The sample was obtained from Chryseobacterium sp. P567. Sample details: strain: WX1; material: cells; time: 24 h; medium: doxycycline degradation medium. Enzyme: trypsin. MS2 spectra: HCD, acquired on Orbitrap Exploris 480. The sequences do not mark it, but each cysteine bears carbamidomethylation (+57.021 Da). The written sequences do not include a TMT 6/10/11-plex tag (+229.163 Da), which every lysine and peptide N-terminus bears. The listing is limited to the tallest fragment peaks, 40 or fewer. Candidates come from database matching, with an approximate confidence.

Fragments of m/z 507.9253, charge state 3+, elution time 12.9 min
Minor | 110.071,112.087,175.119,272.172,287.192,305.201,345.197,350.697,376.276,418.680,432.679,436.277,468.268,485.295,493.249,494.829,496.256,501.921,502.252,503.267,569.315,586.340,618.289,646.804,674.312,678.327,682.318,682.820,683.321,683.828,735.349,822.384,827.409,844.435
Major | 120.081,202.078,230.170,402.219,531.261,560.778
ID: GN[Deamidated]EFGSNTGRPR
Posterior probability: 99%
PTMs: deamidation on N2
Elemental formula: C60[13C]4H101N20[15N]O22
Calculated mass: 1520.7535 Da
Precursor mass error: +0.4 ppm
Explained intensity: 61%
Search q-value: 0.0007
Measured neutral mass: 1520.754 Da
Order not fixed by the main ion series: G9-R10
Annotated peaks: 112.087 -> immonium R-NH3, 120.081 -> immonium F, 175.119 -> y1, 230.170 -> whole tag, 272.172 -> y2, 287.192 -> b1, 350.697 -> y6 2+, 402.219 -> b2, 468.268 -> y4-NH3, 485.295 -> y4, 496.256 -> y9 2+, 501.921 -> p-H2O 3+, 502.252 -> p-NH3 3+, 503.267 -> a3, 531.261 -> b3, 560.778 -> y10 2+, 569.315 -> y5-NH3, 586.340 -> y5, 618.289 -> y11 2+, 678.327 -> b4, 735.349 -> b5, 822.384 -> b6, 827.409 -> y8-NH3, 844.435 -> y8